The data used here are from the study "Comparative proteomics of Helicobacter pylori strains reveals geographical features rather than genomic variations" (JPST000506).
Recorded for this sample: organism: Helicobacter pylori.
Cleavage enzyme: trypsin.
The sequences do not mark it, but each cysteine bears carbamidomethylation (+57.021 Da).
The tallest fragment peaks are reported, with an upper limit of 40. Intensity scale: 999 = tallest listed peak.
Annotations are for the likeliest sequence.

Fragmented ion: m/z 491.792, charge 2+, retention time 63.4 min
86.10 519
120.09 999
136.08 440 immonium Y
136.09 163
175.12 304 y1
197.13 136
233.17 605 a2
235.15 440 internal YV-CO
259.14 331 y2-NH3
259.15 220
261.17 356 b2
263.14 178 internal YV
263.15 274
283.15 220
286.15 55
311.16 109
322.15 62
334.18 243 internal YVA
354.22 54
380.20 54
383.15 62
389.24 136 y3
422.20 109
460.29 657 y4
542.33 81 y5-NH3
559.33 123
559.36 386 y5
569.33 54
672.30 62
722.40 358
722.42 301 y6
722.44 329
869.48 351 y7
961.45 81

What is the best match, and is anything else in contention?
LFYVAITR
Estimated probability: 99%

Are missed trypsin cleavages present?
No.

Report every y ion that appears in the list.
y1, y3, y4, y5, y6 and y7.

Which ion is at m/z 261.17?
The identity of the m/z 261.17 peak is b2: the first 2 residues (LF), charge 1+.

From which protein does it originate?
DNA 3'-5' helicase (B0X56_06155, A0ABD6QW99, Helicobacter pylori), residues 631 to 638 (not unique: other genes encoding it, 38).